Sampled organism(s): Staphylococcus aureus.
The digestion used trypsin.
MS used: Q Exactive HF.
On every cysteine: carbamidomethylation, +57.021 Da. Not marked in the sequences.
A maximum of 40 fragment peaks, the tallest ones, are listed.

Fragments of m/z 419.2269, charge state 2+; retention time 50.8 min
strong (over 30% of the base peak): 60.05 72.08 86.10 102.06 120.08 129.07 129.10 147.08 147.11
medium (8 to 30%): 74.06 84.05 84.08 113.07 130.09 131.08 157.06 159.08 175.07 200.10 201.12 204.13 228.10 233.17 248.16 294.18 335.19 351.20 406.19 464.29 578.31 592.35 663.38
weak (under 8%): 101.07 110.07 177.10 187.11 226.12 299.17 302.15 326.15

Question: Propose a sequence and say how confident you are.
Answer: SSAGALGFK (prob. 0.99)

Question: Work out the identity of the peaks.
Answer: a1 = 60.05, Imm-K-NH3 = 84.08, Imm-L/I = 86.10, internal-AG-CO = 101.07, Imm-F = 120.08, internal-AG = 129.07, y1-H2O = 129.10, y1-NH3 = 130.09, internal-SA-CO = 131.08, a2 = 147.08, y1 = 147.11, b2-H2O = 157.06, internal-SA = 159.08, b2 = 175.07, internal-AGA = 200.10, b3-H2O = 228.10, y2 = 294.18, internal-GALG = 299.17, y3 = 351.20, y4 = 464.29, y6 = 592.35, y7 = 663.38

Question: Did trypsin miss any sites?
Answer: None.

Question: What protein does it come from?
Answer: Small ribosomal subunit protein uS11 (rpsK, P66356), residues 45 to 53.